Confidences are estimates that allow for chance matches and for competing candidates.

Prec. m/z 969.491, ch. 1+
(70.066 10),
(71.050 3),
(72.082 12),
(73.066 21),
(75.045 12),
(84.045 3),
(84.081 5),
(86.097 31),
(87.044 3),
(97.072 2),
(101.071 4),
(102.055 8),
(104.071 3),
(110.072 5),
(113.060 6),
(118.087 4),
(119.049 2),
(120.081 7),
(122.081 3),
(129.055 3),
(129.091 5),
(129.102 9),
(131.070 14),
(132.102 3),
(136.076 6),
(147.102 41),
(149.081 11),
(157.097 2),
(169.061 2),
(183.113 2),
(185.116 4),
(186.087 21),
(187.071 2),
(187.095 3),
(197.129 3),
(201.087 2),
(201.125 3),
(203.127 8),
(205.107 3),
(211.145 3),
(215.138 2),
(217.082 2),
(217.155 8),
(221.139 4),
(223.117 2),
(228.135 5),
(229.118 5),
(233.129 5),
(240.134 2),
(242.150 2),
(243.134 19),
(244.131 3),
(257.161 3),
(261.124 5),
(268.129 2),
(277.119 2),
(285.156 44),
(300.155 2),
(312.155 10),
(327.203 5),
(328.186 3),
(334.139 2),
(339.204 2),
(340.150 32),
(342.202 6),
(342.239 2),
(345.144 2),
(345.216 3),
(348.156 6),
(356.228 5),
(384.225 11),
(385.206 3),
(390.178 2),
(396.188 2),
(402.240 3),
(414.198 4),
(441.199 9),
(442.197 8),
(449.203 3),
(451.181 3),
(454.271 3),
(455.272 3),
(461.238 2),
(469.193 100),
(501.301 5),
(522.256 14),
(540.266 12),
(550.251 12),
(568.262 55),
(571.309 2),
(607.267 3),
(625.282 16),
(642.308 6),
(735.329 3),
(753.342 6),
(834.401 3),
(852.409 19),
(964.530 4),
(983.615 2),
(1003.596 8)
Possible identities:
1. [Gln->pyro-Glu]-QDLEVGQVV | almost certain
Molecular formula: C42H68N10O16
Monoisotopic mass: 968.4815 Da
Share of listed intensity explained: 62%
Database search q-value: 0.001
Taxon: Homo sapiens
Neutral mass: 968.484 Da
Order not fixed by the main ion series: Q1-L3
Annotated peaks:
m/z 72.082: V immonium
m/z 84.045: a1
m/z 86.097: L/I immonium
m/z 101.071: Q immonium
m/z 102.055: E immonium
m/z 118.087: y1
m/z 129.102: VG-CO internal
m/z 157.097: VG internal
m/z 186.087: GQ internal
m/z 201.125: DL-CO internal
m/z 215.138: LE-CO internal
m/z 217.155: y2
m/z 228.135: QV internal
m/z 229.118: DL internal
m/z 243.134: LE internal
m/z 285.156: VGQ internal
m/z 312.155: a3
m/z 327.203: y3-H2O
m/z 340.150: b3
m/z 342.202: LEV internal
m/z 345.216: y3
m/z 384.225: y4-H2O
m/z 385.206: y4-NH3
m/z 402.240: y4
m/z 414.198: EVGQ internal
m/z 441.199: a4
m/z 451.181: b4-H2O
m/z 469.193: b4
m/z 501.301: y5
m/z 540.266: a5
m/z 550.251: b5-H2O
m/z 568.262: b5
m/z 607.267: b6-H2O
m/z 625.282: b6
m/z 735.329: b7-H2O
m/z 753.342: b7
m/z 834.401: b8-H2O
m/z 852.409: b8

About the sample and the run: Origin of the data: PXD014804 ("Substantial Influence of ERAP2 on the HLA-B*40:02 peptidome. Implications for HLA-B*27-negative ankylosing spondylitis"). The origin of the sample is Homo sapiens. Recorded for this sample: strain: HMy2.C1R transfected with HLA-B*40:02; material: B lymphoblastoid cells; extract: HLA class I-bound peptides (W6/32 immunoaffinity, acid elution). Proteolytic digestion was not part of the sample preparation. Acquired on Q Exactive with HCD.